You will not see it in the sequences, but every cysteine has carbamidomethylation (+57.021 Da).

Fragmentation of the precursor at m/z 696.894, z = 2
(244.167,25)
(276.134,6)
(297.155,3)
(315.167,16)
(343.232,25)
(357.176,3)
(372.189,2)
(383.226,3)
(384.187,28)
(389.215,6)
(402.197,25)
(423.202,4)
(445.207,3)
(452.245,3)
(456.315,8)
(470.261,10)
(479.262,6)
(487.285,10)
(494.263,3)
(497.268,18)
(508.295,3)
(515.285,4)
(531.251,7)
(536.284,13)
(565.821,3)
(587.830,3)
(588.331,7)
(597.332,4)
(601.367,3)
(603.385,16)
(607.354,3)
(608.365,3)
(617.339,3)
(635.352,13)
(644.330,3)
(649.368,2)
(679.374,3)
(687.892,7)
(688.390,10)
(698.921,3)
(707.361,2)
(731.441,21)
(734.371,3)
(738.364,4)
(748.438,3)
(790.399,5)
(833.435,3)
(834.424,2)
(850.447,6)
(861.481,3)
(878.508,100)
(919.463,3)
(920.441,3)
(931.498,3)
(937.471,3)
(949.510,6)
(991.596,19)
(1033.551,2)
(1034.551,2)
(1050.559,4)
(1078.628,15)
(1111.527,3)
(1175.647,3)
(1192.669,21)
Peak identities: {"y2": 244.167, "y3": 343.232, "y4": 456.315, "y5": 603.385, "y6": 731.441, "y7": 878.508, "y8": 991.596, "y9": 1078.628, "y10": 1192.669, "b3": 315.167, "b4": 402.197, "b5": 515.285, "b7": 790.399, "b8": 937.471, "b9": 1050.559, "y7-NH3": 861.481, "y10-NH3": 1175.647, "y10-H2O++": 587.830, "y10-NH3++": 588.331, "b3-H2O": 297.155, "b4-H2O": 384.187, "b5-H2O": 497.268, "b6-H2O": 644.330, "b8-H2O": 919.463, "b8-NH3": 920.441, "b9-NH3": 1033.551, "a5": 487.285, "precursor-H2O++": 687.892, "precursor-NH3++": 688.390, "FQ internal": 276.134, "IFQ internal": 389.215, "FQF internal": 423.202, "IFQF internal": 536.284, "b9-NH3 iso1": 1034.551}
Match: SINSIFQFLVPK (99%)
Mods: none | Explained intensity: 79% | Bonds covered: 9 of 11 | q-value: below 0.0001 | Source protein: Phosphate transport regulator related to PhoU (BB050_00069, A0A1G5DR99) | Location: 2-13 | Neutral mass: 1391.773 Da

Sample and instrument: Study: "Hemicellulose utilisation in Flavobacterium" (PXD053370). Sampled organism(s): Flavobacterium sp. F52. Conditions of this sample: material: whole cells; medium: minimal A medium with glucose. Proteins were digested with trypsin. Data acquired on Orbitrap Fusion.